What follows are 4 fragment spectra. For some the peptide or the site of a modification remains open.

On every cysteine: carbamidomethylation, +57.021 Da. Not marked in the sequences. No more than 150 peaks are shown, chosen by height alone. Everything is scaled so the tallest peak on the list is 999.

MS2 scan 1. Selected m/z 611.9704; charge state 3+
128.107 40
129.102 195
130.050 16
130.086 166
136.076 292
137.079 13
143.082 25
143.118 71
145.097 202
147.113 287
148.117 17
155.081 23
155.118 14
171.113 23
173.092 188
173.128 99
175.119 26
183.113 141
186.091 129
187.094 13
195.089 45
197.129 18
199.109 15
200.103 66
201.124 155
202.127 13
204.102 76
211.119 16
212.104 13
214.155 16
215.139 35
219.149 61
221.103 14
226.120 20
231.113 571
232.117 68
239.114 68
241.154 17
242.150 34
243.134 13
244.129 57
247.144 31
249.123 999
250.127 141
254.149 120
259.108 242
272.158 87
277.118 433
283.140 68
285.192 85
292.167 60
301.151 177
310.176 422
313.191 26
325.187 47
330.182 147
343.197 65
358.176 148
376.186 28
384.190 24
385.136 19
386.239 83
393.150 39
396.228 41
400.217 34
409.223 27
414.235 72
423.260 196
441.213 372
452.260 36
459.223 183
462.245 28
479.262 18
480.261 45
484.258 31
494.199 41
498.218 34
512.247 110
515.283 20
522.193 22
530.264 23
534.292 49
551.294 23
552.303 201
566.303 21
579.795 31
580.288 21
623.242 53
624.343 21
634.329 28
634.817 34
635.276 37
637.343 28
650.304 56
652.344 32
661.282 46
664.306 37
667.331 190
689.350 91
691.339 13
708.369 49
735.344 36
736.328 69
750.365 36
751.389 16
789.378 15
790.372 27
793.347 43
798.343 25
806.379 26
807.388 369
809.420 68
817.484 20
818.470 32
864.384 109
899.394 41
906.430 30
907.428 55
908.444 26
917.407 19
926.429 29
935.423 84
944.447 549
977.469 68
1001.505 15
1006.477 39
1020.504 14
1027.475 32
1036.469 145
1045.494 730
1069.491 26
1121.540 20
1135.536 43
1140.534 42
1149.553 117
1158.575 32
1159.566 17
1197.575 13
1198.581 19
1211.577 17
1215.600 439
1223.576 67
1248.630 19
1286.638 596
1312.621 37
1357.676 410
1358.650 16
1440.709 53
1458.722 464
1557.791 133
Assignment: unknown

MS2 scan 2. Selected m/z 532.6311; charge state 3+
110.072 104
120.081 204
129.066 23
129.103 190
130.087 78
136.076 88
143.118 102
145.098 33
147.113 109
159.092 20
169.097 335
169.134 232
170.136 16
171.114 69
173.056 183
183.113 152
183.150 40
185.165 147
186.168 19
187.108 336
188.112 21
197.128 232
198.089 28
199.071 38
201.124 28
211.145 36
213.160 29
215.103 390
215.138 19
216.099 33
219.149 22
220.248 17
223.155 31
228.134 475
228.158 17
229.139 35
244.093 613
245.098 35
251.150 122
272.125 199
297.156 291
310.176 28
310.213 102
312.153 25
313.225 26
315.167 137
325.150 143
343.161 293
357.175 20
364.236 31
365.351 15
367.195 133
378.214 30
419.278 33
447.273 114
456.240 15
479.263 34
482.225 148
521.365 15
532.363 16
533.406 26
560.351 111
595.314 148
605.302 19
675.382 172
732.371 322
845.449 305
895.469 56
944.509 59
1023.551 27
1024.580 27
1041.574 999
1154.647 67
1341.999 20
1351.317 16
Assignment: no peptide assigned

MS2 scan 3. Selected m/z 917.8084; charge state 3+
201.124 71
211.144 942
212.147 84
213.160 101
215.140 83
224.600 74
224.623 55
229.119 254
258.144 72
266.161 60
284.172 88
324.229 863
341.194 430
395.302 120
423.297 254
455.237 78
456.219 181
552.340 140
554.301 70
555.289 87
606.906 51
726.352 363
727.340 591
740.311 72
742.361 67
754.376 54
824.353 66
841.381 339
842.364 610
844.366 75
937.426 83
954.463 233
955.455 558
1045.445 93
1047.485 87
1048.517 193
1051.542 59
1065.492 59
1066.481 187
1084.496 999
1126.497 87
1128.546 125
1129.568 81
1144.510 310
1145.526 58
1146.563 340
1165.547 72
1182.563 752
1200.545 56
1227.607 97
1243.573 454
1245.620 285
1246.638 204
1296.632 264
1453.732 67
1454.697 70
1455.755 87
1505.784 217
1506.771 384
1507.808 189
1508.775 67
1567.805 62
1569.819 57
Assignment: no reliable match

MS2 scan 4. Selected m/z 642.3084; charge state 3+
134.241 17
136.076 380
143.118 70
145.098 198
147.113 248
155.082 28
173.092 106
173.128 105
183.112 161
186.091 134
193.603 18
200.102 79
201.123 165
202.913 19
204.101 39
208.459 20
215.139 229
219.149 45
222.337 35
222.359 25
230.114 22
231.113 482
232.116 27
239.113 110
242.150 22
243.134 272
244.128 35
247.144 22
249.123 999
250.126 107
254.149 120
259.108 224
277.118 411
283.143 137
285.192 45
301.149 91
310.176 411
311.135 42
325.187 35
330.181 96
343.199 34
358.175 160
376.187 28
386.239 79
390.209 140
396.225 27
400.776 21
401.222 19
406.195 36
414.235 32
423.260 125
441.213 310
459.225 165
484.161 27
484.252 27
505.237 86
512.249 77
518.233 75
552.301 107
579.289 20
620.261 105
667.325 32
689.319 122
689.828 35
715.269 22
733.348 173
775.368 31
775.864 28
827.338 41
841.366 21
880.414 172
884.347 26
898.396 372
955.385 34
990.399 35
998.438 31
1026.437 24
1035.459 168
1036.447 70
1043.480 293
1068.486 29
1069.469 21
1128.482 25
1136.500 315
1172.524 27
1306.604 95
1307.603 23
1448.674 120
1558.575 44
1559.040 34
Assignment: no confident match

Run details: Sampled organism(s): Verticillium dahliae JR2. The study examines how the transcription factor Vta3 of the tomato wilt fungus Verticillium dahliae controls virulence genes and the regulator Mtf1. For proteomics, GFP-Trap pull-downs from the wild type, a free-GFP strain and a Vta3-GFP strain tested whether Mtf1 co-purifies with Vta3. The peptides result from digestion with trypsin. Data acquired on Q Exactive HF. Multiply charged fragments may be listed at their singly charged m/z, since the data were charge-deconvoluted.